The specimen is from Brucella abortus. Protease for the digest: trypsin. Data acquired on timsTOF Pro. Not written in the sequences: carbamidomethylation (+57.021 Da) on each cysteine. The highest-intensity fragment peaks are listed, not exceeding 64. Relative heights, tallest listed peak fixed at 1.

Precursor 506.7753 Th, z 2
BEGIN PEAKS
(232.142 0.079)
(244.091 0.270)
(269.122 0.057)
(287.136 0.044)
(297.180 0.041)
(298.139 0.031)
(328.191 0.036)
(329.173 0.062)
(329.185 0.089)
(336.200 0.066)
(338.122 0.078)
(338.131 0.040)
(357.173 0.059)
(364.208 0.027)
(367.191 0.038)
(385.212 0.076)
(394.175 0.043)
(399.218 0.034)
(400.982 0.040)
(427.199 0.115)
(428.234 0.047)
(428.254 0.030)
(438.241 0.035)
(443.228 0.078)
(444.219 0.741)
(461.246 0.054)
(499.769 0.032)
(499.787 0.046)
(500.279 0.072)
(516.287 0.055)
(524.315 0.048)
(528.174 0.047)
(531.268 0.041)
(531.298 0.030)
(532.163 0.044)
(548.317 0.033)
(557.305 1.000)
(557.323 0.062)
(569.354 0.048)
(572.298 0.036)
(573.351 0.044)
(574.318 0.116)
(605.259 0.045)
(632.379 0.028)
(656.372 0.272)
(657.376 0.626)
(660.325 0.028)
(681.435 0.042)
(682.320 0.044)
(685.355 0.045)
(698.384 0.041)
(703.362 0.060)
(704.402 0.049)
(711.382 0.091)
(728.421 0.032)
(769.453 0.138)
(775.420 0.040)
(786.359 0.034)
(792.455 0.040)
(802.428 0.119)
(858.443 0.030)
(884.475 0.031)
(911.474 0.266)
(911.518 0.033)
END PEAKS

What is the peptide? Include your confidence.
AGDLVLPDGR - 0.99

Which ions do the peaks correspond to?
{"y2": 232.142, "y4": 444.219, "y5": 557.305, "y6": 656.372, "y7": 769.453, "y8": 884.475, "b3": 244.091, "b4": 357.173, "y4-NH3": 427.199, "b5-H2O": 438.241}

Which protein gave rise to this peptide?
D-aminopeptidase, hypothetical (BruAb2_0693, Q577T4), residues 205 to 214.